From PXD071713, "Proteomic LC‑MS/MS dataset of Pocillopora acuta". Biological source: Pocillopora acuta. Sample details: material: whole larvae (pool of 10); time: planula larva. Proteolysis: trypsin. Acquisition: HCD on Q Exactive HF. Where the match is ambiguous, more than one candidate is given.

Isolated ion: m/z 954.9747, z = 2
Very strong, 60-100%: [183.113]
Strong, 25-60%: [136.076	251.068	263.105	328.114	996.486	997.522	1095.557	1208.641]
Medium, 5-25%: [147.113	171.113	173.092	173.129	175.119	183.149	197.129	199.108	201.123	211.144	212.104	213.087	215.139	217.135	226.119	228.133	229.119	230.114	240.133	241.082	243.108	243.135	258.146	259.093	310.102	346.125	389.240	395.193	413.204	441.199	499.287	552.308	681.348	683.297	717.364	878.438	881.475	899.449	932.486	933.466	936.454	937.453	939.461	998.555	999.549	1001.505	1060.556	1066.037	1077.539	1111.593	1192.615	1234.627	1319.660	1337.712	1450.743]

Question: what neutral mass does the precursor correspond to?
That works out to 1907.935 Da: (m/z − 1.00728) × 2.

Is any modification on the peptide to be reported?
None.

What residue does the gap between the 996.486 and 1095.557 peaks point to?
The peaks are 99.071 apart, matching valine (V) with residue mass 99.068.

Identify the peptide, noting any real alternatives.
EESINQIVDSLEYLEK
How sure: 99%
Could also be: none

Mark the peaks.
- 136.076: imm(Y)
- 147.113: y1
- 241.082: b2-H2O
- 258.146: y2-H2O
- 259.093: b2
- 328.114: b3-H2O
- 346.125: b3
- 389.240: y3
- 441.199: b4-H2O
- 552.308: y4
- 681.348: y5
- 683.297: b6-H2O
- 717.364: y12-NH3^2
- 996.486: y8
- 1077.539: y9-H2O
- 1095.557: y9
- 1208.641: y10
- 1450.743: y12

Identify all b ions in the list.
b2 and b3.